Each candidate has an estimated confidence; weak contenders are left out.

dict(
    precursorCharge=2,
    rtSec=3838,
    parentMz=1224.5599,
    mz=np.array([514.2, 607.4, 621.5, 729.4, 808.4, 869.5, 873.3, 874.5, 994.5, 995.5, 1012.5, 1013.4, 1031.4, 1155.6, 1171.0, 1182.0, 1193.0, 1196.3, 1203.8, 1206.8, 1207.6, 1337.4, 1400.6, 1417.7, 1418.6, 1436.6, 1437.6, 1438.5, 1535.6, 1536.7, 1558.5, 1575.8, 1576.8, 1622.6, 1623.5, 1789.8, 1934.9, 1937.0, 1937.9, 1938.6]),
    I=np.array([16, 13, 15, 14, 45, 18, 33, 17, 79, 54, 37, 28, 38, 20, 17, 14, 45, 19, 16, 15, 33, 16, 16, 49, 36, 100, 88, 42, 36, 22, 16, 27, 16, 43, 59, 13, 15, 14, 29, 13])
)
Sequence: GGGGLGLGSGLSVGGSGFSAGSSQGGM[Oxidation]SF
Chance of being right: 90%
Modified residues: oxidation on M27
Elemental formula: C101H158N30O39S
Monoisotopic mass: 2447.1023 Da
Precursor error: +1.2 ppm
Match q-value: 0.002
Protein match: Keratin, type II cytoskeletal 5 (Krt5, Q922U2)
Protein positions: 527-555
Organism: Mus musculus
Order taken from the database: G1-L7, G8-L11, G14-F18, S19-A20, G21-S22, S23-Q24, G25-F29
Identified fragments:
* 1436.6 = y16
* 1437.6 = y16+i
* 994.5 = b13-H2O
* 995.5 = b13-H2O+i
* 1417.7 = b18
* 808.4 = b11-H2O
* 1622.6 = y18
* 1031.4 = y11
* 1012.5 = b13
* 1418.6 = b18+i
* 1535.6 = y17
* 873.3 = y9
* 1575.8 = b20
* 1536.7 = y17+i
* 874.5 = y9+i
* 514.2 = y5
* 1576.8 = b20+i
* 1934.9 = b24
* 1937.0 = y22
* 729.4 = y7
* 1789.8 = b23-NH3

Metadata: Organism(s): Mus musculus. Sample details: treatment: pulsed SILAC heavy lysine diet. Digestion was done with trypsin. Peptide fragmentation: CID. Expect fragment mass errors of up to 0.5 m/z.